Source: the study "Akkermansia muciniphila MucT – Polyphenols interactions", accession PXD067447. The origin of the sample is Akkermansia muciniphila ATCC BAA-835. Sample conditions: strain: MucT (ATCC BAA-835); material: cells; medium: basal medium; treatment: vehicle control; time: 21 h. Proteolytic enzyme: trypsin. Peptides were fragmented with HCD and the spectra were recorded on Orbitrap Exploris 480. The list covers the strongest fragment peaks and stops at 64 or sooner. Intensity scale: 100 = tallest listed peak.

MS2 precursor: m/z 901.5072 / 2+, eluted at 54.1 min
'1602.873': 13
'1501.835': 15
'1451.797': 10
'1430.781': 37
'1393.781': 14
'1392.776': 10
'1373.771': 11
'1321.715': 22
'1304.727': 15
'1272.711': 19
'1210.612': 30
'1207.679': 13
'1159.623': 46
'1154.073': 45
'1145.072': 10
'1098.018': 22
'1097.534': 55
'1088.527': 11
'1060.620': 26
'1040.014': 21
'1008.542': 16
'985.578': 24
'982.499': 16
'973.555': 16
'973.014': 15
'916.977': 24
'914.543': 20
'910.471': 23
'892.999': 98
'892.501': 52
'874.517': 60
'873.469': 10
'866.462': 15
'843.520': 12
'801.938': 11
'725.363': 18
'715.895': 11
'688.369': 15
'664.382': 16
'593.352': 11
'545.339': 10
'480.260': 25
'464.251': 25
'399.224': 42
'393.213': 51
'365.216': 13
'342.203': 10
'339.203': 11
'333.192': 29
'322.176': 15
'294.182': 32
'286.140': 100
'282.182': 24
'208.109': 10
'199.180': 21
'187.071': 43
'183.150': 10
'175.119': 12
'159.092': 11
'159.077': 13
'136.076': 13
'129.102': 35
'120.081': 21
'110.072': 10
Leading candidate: QPLAANFSVPIALFWK - near certain, 99%
Formula: C89H132N20O20
Calculated mass: 1800.9927 Da
Error: +4.0 ppm
Explained intensity: 41%
Backbone bonds with an ion: 8 of 15
Protein's organism: Akkermansia muciniphila
Measured neutral mass: 1801.000 Da
Order not shown by the fragments: Q1-L3, A5-N6, S8-V9, P10-I11, A12-L13, W15-K16
Matched peaks: imm(F) at 120.081; y1-18 at 129.102; imm(W) at 159.092; b2-18 at 208.109; int(PLA) at 282.182; b3-17 at 322.176; y2 at 333.192; b3 at 339.203; b4-17 at 393.213; b5-17 at 464.251; y3 at 480.260; y5 at 664.382; y12-17(2+) at 688.369; b7-17 at 725.363; y7 at 874.517; precursor-18(2+) at 892.501; precursor-18(2+)+i at 892.999; b9-18 at 910.471; y9 at 1060.620; y10 at 1207.679; b13-18 at 1304.727; y12 at 1392.776; y12+i at 1393.781; b14-18 at 1451.797